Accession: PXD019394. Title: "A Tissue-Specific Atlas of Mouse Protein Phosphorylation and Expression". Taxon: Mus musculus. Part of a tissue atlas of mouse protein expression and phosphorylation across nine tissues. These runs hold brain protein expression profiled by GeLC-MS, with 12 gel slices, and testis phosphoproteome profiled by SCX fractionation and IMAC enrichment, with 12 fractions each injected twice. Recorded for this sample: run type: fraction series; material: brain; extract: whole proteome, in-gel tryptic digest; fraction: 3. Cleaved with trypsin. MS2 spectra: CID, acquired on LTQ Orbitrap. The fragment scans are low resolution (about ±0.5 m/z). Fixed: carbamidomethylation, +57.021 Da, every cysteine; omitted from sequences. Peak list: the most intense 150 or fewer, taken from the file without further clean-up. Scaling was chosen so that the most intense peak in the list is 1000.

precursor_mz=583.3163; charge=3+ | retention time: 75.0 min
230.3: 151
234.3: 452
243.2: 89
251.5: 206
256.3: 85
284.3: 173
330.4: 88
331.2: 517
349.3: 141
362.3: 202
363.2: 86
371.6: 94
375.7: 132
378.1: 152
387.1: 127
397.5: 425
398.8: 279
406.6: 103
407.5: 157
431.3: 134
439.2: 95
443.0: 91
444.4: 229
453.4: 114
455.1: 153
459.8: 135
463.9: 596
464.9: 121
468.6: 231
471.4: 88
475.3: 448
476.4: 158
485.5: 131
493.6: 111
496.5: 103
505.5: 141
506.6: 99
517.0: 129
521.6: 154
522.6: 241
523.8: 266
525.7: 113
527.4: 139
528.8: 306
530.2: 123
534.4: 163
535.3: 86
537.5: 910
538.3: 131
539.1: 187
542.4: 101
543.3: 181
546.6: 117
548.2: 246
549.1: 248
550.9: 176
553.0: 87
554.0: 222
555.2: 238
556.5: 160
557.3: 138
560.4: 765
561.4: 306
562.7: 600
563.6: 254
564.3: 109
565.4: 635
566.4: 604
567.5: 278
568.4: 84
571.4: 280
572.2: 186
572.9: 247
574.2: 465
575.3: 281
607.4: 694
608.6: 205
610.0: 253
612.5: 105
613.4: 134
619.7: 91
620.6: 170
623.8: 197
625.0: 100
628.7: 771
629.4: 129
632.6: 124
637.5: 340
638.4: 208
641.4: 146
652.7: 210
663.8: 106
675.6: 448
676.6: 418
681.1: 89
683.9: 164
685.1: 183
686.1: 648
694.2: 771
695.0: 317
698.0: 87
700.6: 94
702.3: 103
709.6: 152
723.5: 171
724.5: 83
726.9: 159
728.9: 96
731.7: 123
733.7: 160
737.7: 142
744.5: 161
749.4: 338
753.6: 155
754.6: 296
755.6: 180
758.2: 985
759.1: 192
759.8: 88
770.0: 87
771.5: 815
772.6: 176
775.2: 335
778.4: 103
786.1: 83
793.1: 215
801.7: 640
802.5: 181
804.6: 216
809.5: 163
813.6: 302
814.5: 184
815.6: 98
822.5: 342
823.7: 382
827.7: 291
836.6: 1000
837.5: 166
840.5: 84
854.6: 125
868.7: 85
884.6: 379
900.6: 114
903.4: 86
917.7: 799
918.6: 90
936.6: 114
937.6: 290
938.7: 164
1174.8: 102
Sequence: DRGNVASLIM(ox)TVLQSK, 98%
Elemental formula: C73H130N22O25S; Calculated mass: 1746.9298 Da; Intensity explained: 22%; Bonds covered: 10 of 15; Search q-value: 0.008; Organism: Mus musculus; Observed mass: 1746.927 Da; Residues whose order the peaks leave open: D1-V5, S7-L8
Explained peaks: y2 = 234.3; y3 = 362.3; b8++ = 407.5; b9++ = 463.9; y8++ = 468.6; y4 = 475.3; y4 13C = 476.4; b10++ = 537.5; b5 = 542.4; y5 = 574.2; b6 = 613.4; b12++ = 637.5; y6 = 675.6; b13++ = 694.2; b14++ = 758.2; b15++ = 801.7; b8 = 813.6; b8 13C = 814.5; y7 = 822.5